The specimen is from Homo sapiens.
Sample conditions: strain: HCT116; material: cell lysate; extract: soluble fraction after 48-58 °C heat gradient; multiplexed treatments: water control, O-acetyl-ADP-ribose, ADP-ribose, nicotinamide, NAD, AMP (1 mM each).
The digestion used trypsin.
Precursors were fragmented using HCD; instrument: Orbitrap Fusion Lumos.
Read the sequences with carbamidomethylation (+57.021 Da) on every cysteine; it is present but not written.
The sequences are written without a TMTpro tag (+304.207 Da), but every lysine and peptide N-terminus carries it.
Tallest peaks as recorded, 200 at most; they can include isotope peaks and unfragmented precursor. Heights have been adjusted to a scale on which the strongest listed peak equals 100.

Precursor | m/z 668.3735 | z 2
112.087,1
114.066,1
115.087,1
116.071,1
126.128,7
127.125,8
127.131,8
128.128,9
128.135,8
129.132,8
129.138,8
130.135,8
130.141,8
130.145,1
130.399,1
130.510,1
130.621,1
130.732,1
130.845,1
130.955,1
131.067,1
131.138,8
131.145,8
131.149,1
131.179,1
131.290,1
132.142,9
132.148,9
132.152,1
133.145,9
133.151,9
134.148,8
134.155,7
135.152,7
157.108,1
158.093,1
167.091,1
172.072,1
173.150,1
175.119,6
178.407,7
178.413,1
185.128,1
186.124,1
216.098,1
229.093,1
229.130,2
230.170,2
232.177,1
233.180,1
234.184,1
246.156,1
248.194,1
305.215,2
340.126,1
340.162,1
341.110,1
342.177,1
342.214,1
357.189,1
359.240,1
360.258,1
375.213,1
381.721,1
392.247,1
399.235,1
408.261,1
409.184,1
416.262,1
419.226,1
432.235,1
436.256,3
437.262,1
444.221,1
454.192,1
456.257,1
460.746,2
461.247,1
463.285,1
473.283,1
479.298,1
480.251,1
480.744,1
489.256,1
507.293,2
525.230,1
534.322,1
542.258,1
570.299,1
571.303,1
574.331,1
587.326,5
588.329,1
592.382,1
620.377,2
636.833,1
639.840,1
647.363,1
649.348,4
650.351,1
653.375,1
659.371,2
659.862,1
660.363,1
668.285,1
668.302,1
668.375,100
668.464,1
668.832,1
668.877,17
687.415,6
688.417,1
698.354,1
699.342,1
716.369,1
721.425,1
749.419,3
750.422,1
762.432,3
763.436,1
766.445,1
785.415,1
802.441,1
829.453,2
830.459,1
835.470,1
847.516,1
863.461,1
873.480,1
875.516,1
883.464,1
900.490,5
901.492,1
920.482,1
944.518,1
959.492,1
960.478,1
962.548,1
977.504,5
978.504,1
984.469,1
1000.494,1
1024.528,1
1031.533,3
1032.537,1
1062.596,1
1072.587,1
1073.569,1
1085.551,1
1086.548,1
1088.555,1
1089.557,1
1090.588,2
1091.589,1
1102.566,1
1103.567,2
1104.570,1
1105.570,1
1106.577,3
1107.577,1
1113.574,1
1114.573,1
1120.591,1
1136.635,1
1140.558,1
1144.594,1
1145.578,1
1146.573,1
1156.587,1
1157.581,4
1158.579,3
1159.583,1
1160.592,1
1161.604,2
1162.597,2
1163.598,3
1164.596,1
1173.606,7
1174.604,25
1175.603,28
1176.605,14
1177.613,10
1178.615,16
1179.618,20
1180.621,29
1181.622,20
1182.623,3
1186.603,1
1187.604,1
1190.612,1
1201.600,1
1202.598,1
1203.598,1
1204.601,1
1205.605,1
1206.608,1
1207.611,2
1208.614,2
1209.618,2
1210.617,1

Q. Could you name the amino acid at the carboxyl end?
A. That is arginine (R).

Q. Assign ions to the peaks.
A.
- Imm-R-17, 112.087
- reporter, 126.128
- reporter, 127.125
- reporter, 127.131
- reporter, 128.128
- reporter, 128.135
- reporter, 129.132
- reporter, 129.138
- reporter, 130.135
- reporter, 130.141
- reporter, 130.145
- reporter, 131.138
- reporter, 131.145
- reporter, 131.149
- reporter, 132.142
- reporter, 132.148
- reporter, 132.152
- reporter, 133.145
- reporter, 133.151
- reporter, 134.148
- reporter, 134.155
- reporter, 135.152
- y(1)-18, 157.108
- y(1)-17, 158.093
- y(1), 175.119
- int. NGG, 229.093
- y(2)-17, 229.130
- y(2), 246.156
- cleaved tag, 305.215
- int. NGGL, 342.177
- y(3)-17, 342.214
- y(3), 359.240
- y(4)-17, 399.235
- a(1), 408.261
- y(4), 416.262
- b(1), 436.256
- b(1) M+1, 437.262
- y(5)-17, 456.257
- y(5), 473.283
- a(2), 479.298
- b(2), 507.293
- y(6)-17, 570.299
- y(6)-17 M+1, 571.303
- y(6), 587.326
- y(6) M+1, 588.329
- a(3), 592.382
- b(3), 620.377
- precursor-18^2, 659.371
- precursor-17^2, 659.862
- precursor-17^2 M+1, 660.363
- precursor^2, 668.375
- precursor^2 M+1, 668.877
- y(7)-18, 698.354
- y(7)-17, 699.342
- y(7), 716.369
- a(4), 721.425
- b(4), 749.419
- b(4) M+1, 750.422
- y(8), 829.453
- y(8) M+1, 830.459
- a(5), 835.470
- b(5), 863.461
- y(9)-17, 883.464
- y(9), 900.490
- y(9) M+1, 901.492
- b(6), 920.482
- b(7)-18, 959.492
- b(7)-17, 960.478
- b(7), 977.504
- b(7) M+1, 978.504
- a(8), 1062.596
- b(8)-18, 1072.587
- b(8)-17, 1073.569
- b(8), 1090.588
- b(8) M+1, 1091.589
- b(9)-17, 1144.594

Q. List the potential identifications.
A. MALENGGLAR 99%
Probable second peptide in the scan: SAADLISQAR (2+), giving y(4) 461.247, b(2) 463.285, b(3) 534.322, y(5) 574.331, b(4) 649.348, y(6) 687.415, b(5) 762.432, y(7) 802.441, y(8) 873.480, b(6) 875.516, y(9) 944.518, b(7) 962.548